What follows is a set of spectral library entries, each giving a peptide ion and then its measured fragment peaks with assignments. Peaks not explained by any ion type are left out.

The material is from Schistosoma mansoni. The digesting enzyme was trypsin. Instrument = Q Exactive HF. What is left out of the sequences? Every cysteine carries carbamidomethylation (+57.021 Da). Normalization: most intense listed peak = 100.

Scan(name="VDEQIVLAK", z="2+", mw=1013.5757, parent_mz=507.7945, mass_to_charge=[72.0814, 84.0446, 84.0810, 86.0969, 88.0394, 101.0710, 102.0549, 129.1019, 130.0860, 147.1125, 185.1646, 187.1074, 200.1390, 201.1233, 213.1588, 215.1024, 217.0816, 218.1493, 240.0973, 242.1492, 245.0763, 258.1082, 326.2430, 331.2330, 341.2181, 344.1452, 353.1802, 371.1922, 373.1339, 430.3009, 470.2603, 472.2035, 486.2189, 543.3856, 585.2882, 654.4195, 671.4405, 782.4772, 800.4855, 915.5114], ab=[100, 11, 12, 31, 5, 5, 13, 14, 5, 9, 3, 16, 3, 3, 5, 15, 3, 11, 4, 3, 12, 3, 2, 17, 4, 2, 8, 5, 12, 16, 3, 2, 13, 13, 7, 5, 8, 2, 17, 22], ion=["V immonium", "E-H2O immonium", "K-NH3 immonium", "L/I immonium", "D immonium", "Q immonium", "E immonium", "y1-H2O", "y1-NH3", "y1", "IV-CO internal", "a2", "y2-H2O", "y2-NH3", "IV internal", "b2", "DE-CO internal", "y2", "EQ-H2O internal", "QI internal", "DE internal", "EQ internal", "IVL internal", "y3", "QIV internal", "b3", "EQI-H2O internal", "EQI internal", "DEQ internal", "y4", "EQIV internal", "b4", "DEQI internal", "y5", "b5", "y6-NH3", "y6", "y7-H2O", "y7", "y8"])
Certainty: 99%